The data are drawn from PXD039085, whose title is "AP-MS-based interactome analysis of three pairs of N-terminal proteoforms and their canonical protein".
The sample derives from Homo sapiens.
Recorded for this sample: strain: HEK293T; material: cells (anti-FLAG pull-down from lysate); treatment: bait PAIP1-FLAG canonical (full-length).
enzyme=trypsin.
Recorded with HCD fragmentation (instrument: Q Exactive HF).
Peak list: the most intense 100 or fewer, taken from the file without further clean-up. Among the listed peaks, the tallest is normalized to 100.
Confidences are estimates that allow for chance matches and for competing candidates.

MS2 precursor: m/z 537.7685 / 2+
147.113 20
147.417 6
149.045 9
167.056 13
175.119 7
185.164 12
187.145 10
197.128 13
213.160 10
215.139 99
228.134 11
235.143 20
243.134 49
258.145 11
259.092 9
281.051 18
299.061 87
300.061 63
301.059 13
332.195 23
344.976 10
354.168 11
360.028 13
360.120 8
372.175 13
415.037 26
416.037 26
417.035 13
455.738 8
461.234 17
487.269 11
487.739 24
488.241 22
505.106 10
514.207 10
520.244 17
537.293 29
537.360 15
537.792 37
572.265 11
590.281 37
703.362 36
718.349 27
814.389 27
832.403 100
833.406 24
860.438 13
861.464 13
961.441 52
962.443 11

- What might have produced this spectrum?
  LEELEEGQK [near certain]

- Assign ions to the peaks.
  * 147.113 = y(1)
* 215.139 = a(2)
* 243.134 = b(2)
* 258.145 = y(2)-NH3
* 259.092 = internal EE
* 332.195 = y(3)
* 354.168 = b(3)-H2O
* 372.175 = b(3)
* 461.234 = y(4)
* 572.265 = y(5)-H2O
* 590.281 = y(5)
* 703.362 = y(6)
* 814.389 = y(7)-H2O
* 832.403 = y(7)
* 833.406 = y(7) iso1
* 961.441 = y(8)
* 962.443 = y(8) iso1

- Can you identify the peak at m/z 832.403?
  m/z 832.403 is assigned as y(7), that is, the last 7 residues (ELEEGQK), charge 1+.

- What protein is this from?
  Ubiquitin-conjugating enzyme E2 variant 1 (UBE2V1, Q13404), residues 18 to 26; the same sequence is also encoded elsewhere (other genes: 1).